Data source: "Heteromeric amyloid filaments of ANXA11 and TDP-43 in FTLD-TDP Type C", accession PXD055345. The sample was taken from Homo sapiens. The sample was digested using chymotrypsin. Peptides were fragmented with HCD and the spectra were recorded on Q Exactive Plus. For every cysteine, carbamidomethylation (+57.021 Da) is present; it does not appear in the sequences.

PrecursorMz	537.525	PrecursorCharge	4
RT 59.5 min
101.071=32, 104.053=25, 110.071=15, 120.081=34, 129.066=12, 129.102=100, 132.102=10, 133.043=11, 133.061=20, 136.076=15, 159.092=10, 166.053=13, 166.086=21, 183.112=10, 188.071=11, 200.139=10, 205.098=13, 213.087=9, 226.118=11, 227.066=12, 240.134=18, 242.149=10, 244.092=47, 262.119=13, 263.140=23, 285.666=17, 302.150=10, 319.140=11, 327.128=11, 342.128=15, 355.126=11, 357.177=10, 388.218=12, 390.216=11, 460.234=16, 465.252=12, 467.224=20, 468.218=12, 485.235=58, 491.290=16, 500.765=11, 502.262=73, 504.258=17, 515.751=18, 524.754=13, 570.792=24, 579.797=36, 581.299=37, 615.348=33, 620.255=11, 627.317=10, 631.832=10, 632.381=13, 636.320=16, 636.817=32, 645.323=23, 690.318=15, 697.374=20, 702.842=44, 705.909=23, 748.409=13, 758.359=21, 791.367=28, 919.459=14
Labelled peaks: 205.098 -> y1 +W; 262.119 -> y2 +G; 390.216 -> y3 +K; 504.258 -> y4 +N; 690.318 -> y6 +GE; 791.367 -> y7 +T; 919.459 -> y8 +K; 460.234 -> y8++; 524.754 -> y9++ +E; 581.299 -> y10++ +L; 645.323 -> y11++ +Q; 702.842 -> y12++ +D; 200.139 -> b2 +KA; 388.218 -> b4 +ST; 502.262 -> b5 +N; 615.348 -> b6 +L; 515.751 -> y9-H2O++; 636.320 -> y11-H2O++; 636.817 -> y11-NH3++; 758.359 -> y13-NH3++; 183.112 -> b2-NH3; 485.235 -> b5-NH3; 242.149 -> int(LQ); 244.092 -> int(QD); 357.177 -> int(LQD); 101.071 -> imm Q; 159.092 -> imm W
Call: KASTNLQDQLEKTGENKGW
How sure: 0.99
Calculated monoisotopic mass: 2146.0655 Da
Intensity explained: 49%
Bond coverage: 15 of 18
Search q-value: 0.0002
Species: Homo sapiens
Neutral mass: 2146.071 Da
Order taken from the database: K1-A2, S3-T4, G14-E15